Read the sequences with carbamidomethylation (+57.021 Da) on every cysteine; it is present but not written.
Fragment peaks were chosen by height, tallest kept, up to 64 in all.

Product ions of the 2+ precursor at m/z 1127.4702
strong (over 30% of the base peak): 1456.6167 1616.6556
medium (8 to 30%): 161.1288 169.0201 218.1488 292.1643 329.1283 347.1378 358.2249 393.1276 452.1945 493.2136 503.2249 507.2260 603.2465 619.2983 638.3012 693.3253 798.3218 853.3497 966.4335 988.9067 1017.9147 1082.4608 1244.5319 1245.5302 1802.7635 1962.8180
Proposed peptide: no peptide assigned

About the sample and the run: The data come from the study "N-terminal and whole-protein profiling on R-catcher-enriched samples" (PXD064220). The sample analysed here came from Homo sapiens. Experimental condition: material: cell line lysate, R-catcher-enriched proteins; treatment: R-catcher pull-down (N-terminal arginylation binder); extract: whole-protein tryptic digest, high-pH RPLC fractionated; fraction: high-pH fraction 10. Digestion of the proteins employed trypsin. MS/MS on Q Exactive, fragmentation by HCD.